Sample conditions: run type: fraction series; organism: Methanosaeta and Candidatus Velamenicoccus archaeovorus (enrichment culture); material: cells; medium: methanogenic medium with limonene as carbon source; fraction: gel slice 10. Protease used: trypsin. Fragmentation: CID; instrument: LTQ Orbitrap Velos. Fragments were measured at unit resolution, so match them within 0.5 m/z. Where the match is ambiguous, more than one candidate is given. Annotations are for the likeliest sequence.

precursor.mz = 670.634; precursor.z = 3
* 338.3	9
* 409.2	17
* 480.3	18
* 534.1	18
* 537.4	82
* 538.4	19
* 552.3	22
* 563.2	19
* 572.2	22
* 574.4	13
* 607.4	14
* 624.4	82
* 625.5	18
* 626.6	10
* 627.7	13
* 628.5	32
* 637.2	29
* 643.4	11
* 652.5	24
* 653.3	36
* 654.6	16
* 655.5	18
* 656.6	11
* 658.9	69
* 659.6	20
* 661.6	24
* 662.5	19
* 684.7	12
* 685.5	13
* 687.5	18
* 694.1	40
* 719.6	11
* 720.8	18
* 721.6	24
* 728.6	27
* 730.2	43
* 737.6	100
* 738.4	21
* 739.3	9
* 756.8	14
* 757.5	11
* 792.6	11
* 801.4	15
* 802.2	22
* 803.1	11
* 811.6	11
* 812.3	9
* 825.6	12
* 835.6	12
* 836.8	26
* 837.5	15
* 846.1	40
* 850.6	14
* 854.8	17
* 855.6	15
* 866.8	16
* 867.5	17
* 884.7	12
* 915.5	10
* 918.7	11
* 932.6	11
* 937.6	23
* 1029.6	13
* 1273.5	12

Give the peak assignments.
737.6 -> y7 or b13++ | 537.4 -> y5 | 624.4 -> y6 | 730.2 -> y13++ | 694.1 -> b12++ | 846.1 -> y15-H2O++ | 628.5 -> b11-H2O++ | 637.2 -> y12++ | 552.3 -> b5 | 538.4 -> y5 M+1 | 625.5 -> y6 M+1 | 480.3 -> y4 | 867.5 -> b7 | 409.2 -> y3 | 607.4 -> y6-NH3 | 1273.5 -> b11 | 811.6 -> y14++ | 918.7 -> b17++ | 792.6 -> b15-H2O++ | 338.3 -> y2

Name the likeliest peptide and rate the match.
DGESYWETGTFLSGAAYR
Confidence in the match: almost certain
Next best: none